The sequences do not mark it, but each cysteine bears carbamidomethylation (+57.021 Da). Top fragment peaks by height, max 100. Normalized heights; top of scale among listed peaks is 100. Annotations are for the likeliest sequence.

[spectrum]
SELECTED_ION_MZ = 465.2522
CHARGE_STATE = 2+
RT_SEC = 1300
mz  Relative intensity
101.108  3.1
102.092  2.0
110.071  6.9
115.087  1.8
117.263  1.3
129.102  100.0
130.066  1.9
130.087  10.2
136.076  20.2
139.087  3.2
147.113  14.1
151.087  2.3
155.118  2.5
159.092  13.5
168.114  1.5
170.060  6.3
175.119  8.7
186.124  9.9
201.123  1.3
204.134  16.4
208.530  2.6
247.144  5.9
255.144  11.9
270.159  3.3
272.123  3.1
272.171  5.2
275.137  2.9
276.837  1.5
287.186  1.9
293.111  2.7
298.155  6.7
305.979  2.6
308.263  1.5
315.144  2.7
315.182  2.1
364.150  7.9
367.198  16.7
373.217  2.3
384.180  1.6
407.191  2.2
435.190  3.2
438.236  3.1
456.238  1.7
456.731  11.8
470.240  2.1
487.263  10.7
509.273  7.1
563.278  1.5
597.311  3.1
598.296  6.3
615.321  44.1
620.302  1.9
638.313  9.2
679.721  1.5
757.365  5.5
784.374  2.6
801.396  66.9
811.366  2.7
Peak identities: 101.108 is a1, 159.092 is imm. W, 175.119 is y1, 255.144 is y2-NH3, 272.171 is y2, 287.186 is a2, 298.155 is b2-NH3, 315.144 is int(WQ), 315.182 is b2, 373.217 is y3, 470.240 is y4-NH3, 487.263 is y4, 597.311 is y5-H2O, 598.296 is y5-NH3, 615.321 is y5, 784.374 is y6-NH3, 801.396 is y6
Putative peptide: KWQNTPR (very high, 99%)
Modifications: none
Molecular formula: C41H64N14O11
Calculated monoisotopic mass: 928.4879 Da
Mass error: +2.1 ppm
Intensity explained: 39%
Backbone bonds with an ion: 6 of 6
Protein match: Nucleoporin p58/p45 (NUP58, Q9BVL2)
Protein positions: 441-447
Measured neutral mass: 928.490 Da
Residues the ladder does not order: none
Likely interfering peptide: KYEAAYGK, charge 2, m/z 465.24; its peaks: 147.113 is y1, 204.134 is y2, 367.198 is y3, 438.236 is y4, 509.273 is y5, 638.313 is y6

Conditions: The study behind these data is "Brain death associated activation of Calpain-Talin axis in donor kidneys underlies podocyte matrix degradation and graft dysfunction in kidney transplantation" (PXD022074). Sample source (organism): Homo sapiens. The sample: run type: fraction series; material: kidney cortex biopsy, pooled; fraction: gel slice 11. Digest: trypsin. Data acquired on Q Exactive HF.